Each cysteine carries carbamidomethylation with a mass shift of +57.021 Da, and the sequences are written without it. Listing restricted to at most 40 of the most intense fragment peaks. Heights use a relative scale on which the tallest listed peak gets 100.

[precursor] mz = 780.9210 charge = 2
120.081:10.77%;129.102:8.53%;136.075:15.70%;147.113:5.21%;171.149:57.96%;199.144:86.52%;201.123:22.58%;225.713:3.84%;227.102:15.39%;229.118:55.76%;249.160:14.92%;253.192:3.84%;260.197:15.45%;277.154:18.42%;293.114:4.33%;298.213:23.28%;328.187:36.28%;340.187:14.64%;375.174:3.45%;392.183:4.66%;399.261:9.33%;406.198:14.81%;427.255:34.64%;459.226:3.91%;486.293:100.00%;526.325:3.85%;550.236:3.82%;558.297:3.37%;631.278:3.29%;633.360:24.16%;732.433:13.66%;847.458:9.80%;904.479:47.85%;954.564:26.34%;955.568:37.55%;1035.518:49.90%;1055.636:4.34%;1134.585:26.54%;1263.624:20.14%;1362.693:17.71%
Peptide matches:
1. VVVEVMGDVFPELK (very high)
Modified residues: none | Formula: C72H117N15O21S | Monoisotopic mass: 1559.8269 Da | Mass error: +0.3 ppm | Explained intensity: 81% | Protein match: Alanine--tRNA ligase (A0A3Q7FN98) | Position in protein: 257-270 | Precursor neutral mass: 1559.827 Da
Assigned peaks:
120.081:10.77% immonium F;129.102:8.53% y1-H2O;136.075:15.70% none;147.113:5.21% y1;171.149:57.96% a2;199.144:86.52% b2;201.123:22.58% internal-VE-CO;225.713:3.84% none;227.102:15.39% internal-PE;229.118:55.76% internal-VE;249.160:14.92% none;253.192:3.84% none;260.197:15.45% y2;277.154:18.42% none;293.114:4.33% none;298.213:23.28% b3;328.187:36.28% internal-VVE;340.187:14.64% internal-PEL;375.174:3.45% none;392.183:4.66% none;399.261:9.33% a4;406.198:14.81% none;427.255:34.64% b4;459.226:3.91% internal-VEVM;486.293:100.00% y4;526.325:3.85% b5;550.236:3.82% none;558.297:3.37% none;631.278:3.29% none;633.360:24.16% y5;732.433:13.66% y6;847.458:9.80% y7;904.479:47.85% y8;954.564:26.34% none;955.568:37.55% none;1035.518:49.90% y9;1055.636:4.34% none;1134.585:26.54% y10;1263.624:20.14% y11;1362.693:17.71% y12

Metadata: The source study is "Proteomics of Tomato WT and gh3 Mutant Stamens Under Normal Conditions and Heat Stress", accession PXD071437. organism=Solanum lycopersicum. Conditions of this sample: strain: Micro-Tom; material: stamens from 10 mm floral buds. The peptides come from proteins digested with trypsin. Instrument = Q Exactive.